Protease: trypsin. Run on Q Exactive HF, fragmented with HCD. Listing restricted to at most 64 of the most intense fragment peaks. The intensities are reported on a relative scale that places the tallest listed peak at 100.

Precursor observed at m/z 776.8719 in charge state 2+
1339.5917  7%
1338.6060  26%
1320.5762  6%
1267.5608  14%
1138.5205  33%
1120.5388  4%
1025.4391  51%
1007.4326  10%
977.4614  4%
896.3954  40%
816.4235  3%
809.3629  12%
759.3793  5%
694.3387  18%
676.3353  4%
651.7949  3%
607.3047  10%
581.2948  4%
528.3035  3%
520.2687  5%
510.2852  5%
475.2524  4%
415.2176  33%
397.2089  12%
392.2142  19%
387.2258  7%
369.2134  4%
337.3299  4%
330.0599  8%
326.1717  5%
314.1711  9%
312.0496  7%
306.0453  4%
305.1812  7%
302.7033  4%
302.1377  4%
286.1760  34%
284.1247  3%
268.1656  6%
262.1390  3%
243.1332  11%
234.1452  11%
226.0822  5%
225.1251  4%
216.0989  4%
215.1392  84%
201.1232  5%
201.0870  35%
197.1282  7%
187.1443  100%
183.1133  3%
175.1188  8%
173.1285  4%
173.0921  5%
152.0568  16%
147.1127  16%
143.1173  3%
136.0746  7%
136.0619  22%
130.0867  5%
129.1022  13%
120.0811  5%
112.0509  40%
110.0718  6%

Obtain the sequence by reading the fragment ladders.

Precursor (2+) at m/z 776.8719: neutral mass 1551.729 Da.

y ladder, starting at 19.018 for water plus a proton, read from the C-terminus:
y1 147.1127: +128.0949 = K
y2 234.1452: +87.0325 = S
y3 305.1812: +71.0360 = A
y4 392.2142: +87.0330 = S
y5 520.2687: +128.0545 = Q
y6 607.3047: +87.0360 = S
y7 694.3387: +87.0340 = S
y8 809.3629: +115.0242 = D
y9 896.3954: +87.0325 = S
y10 1025.4391: +129.0437 = E
y11 1138.5205: +113.0814 = L/I
y12 1267.5608: +129.0403 = E
y13 1338.6060: +71.0452 = A
How far from the last y ion to MH+? 214.13 = a gap that could be L/I + T

b ladder (N-terminus first), start = proton (1.007):
b2 215.1392: +214.1319 = a gap that could be L/I + T
b3 286.1760: +71.0368 = A
b4 415.2176: +129.0416 = E
b5 528.3035: +113.0859 = L/I

Combined: {214.1319}AELESDSSQSASK. These steps give only the mass of each gap. Leu and Ile weigh the same, so both are written L.

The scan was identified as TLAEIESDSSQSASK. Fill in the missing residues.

- TL: calculated 214.132, observed 214.1319
Peptide mass: 1551.726 Da (calculated).

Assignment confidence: 99%
Peak assignments: 129.1022 (y(1)-H2O), 130.0867 (y(1)-NH3), 147.1127 (y(1)), 173.0921 (internal-AE-CO), 187.1443 (a(2)), 197.1282 (b(2)-H2O), 201.0870 (internal-AE), 215.1392 (b(2)), 216.0989 (internal-SQ), 225.1251 (internal-EI-H2O), 234.1452 (y(2)), 243.1332 (internal-EI), 268.1656 (b(3)-H2O), 286.1760 (b(3)), 305.1812 (y(3)), 314.1711 (internal-LAE), 387.2258 (a(4)), 392.2142 (y(4)), 397.2089 (b(4)-H2O), 415.2176 (b(4)), 520.2687 (y(5)), 528.3035 (b(5)), 607.3047 (y(6)), 694.3387 (y(7)), 809.3629 (y(8)), 896.3954 (y(9)), 1007.4326 (y(10)-H2O), 1025.4391 (y(10)), 1138.5205 (y(11)), 1267.5608 (y(12)), 1338.6060 (y(13))